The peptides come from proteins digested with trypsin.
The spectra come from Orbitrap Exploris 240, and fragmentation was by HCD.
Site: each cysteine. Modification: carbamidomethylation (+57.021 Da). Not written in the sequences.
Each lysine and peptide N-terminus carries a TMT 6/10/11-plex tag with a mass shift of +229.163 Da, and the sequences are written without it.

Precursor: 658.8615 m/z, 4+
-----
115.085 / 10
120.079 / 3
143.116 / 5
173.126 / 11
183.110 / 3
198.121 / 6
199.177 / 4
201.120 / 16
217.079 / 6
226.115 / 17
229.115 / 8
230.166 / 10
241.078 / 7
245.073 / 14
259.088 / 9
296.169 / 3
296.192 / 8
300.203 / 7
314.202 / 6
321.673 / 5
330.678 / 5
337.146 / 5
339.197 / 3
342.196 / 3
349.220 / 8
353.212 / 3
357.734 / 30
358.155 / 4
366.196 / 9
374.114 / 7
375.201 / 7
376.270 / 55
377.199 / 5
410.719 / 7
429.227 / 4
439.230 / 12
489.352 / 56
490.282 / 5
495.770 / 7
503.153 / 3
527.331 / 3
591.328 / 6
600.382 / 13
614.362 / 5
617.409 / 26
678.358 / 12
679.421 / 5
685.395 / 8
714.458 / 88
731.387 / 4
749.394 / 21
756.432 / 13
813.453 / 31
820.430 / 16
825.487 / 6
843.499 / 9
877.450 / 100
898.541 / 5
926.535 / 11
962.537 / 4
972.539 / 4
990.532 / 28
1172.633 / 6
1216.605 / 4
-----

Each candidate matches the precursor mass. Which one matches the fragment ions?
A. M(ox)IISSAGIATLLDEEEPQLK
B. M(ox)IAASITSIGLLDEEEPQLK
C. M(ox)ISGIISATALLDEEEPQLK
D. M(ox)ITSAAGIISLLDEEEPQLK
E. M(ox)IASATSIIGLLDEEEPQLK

M(ox)ITSAAGIISLLDEEEPQLK, listed as D. Tally of matched b and y ions: 10 for A, 10 for B, 10 for C, 16 for D and 11 for E.

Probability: 99%
Peak labels:
173.13  IS-CO internal
183.11  IS-H2O internal
198.12  PQ-CO internal
201.12  IS internal
217.08  DE-CO internal
226.12  PQ internal
229.12  LD internal
230.17  cleaved tag
241.08  EE-H2O internal
245.07  DE internal
259.09  EE internal
296.19  IIS-H2O internal
314.20  IIS internal
339.20  PQL internal
342.20  LLD internal
349.22  y(4)-NH3++
357.73  y(4)++
358.16  LDE internal
374.11  DEE internal
376.27  y(1)
377.20  b(1)
429.23  SLLD internal
489.35  y(2)
490.28  b(2)
503.15  DEEE internal
527.33  b(3)-CH4SO
591.33  b(3)
600.38  y(3)-NH3
614.36  b(4)-CH4SO
617.41  y(3)
678.36  b(4)
685.40  b(5)-CH4SO
714.46  y(4)
731.39  b(5)-H2O
749.39  b(5)
756.43  b(6)-CH4SO
813.45  b(7)-CH4SO
820.43  b(6)
825.49  y(5)-H2O
843.50  y(5)
877.45  b(7)
926.54  b(8)-CH4SO
962.54  a(8)
972.54  y(6)
990.53  b(8)
1172.63  b(10)-H2O
1216.61  y(8)